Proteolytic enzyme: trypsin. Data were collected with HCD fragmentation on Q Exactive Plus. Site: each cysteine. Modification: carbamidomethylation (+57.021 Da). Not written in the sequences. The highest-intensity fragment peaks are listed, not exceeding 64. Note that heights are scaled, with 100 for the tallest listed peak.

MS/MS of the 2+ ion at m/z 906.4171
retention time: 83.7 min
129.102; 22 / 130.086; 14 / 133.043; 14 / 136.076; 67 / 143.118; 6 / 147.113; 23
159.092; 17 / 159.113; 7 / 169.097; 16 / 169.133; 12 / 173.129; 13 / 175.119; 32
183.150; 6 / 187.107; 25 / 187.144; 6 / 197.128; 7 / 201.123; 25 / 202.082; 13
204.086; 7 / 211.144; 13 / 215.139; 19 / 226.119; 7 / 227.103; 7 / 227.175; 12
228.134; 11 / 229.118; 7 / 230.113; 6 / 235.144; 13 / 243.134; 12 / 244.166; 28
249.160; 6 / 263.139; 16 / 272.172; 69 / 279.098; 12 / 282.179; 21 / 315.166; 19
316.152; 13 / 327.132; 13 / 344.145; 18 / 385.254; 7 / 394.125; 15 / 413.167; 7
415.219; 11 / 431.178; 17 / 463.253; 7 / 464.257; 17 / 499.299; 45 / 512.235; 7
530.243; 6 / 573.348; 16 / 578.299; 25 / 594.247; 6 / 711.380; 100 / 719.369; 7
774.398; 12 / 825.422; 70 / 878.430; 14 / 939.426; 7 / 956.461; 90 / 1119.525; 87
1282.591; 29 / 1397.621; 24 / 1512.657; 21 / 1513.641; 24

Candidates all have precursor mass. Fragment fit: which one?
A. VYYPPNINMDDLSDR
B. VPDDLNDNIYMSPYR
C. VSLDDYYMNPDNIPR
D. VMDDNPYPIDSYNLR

C, that is, VSLDDYYMNPDNIPR. For the b and y ions, the match counts are 2 for A, 2 for B, 13 for C and 1 for D.

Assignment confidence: 99%
Identified fragments: 711.380 is y6; 956.461 is y8; 1119.525 is y9; 825.422 is y7; 272.172 is y2; 136.076 is imm(Y); 499.299 is y4; 175.119 is y1; 1282.591 is y10; 201.123 is internal-SL; 187.107 is b2; 1397.621 is y11; 282.179 is b3-H2O; 344.145 is internal-LDD; 431.178 is internal-SLDD; 169.097 is b2-H2O; 394.125 is internal-DDY; 211.144 is internal-IP; 316.152 is internal-SLD; 327.132 is internal-YY; 173.129 is internal-SL-CO; 279.098 is internal-DY; 415.219 is b4; 228.134 is internal-NI; 385.254 is y3; 229.118 is internal-LD; 512.235 is b5-H2O; 159.113 is a2; 530.243 is b5; 183.150 is internal-IP-CO